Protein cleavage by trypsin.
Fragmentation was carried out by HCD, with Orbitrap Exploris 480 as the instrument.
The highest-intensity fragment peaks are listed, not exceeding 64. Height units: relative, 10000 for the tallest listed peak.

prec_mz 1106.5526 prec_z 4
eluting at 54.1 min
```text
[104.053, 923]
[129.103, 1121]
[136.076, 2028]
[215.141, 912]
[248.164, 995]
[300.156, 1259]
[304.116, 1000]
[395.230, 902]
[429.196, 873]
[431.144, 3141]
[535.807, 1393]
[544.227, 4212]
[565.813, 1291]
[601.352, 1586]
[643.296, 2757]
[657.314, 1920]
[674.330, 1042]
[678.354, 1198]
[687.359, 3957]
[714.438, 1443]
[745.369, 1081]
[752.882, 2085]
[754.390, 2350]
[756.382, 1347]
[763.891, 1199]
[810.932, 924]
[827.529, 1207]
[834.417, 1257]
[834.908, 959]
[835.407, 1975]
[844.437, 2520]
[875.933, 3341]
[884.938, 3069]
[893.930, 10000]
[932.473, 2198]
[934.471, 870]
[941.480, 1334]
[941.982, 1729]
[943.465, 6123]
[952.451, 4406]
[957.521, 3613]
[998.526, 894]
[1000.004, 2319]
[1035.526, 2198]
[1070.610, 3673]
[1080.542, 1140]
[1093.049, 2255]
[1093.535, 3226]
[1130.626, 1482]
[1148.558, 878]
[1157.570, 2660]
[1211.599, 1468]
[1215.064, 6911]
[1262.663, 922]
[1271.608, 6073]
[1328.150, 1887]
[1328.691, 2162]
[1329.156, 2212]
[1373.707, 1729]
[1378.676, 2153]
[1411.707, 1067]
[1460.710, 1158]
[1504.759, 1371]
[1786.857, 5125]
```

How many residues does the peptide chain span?
40 amino acid residues.

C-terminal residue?
K (lysine).

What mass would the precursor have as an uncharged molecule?
4422.181 Da, i.e. (m/z − 1.00728) × 4.

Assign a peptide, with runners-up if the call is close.
GGEPPHVAVLLSTDMYTLIDEDAIVPYDSIMKPEEMAFTK
ID confidence: 99%

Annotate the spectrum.
104.053 Imm-M, 129.103 y1-H2O+, 136.076 Imm-Y, 215.141 TL internal, 248.164 y2+, 300.156 DAI internal, 304.116 STD internal, 395.230 y3+, 431.144 DEDA internal, 535.807 b11++, 601.352 PPHVAV internal, 674.330 b7+, 678.354 b14-H2O++, 687.359 b14++, 745.369 b8+, 752.882 b15++, 834.417 b16++, 844.437 b9+, 875.933 b17-H2O++, 884.938 b17++, 893.930 y15++, 932.473 b18-H2O++, 934.471 y16-H2O++, 941.480 b18++, 941.982 b18++ 13C, 943.465 y16++, 952.451 y8+, 957.521 b10+, 1000.004 y17++, 1035.526 y18++, 1070.610 b11+, 1080.542 y9+, 1093.049 y19++, 1148.558 y20-H2O++, 1157.570 y20++, 1211.599 y10+, 1215.064 y21++, 1271.608 y22++, 1328.150 y23++, 1373.707 b14+, 1378.676 y24++, 1411.707 y12+, 1504.759 b15+, 1786.857 y15+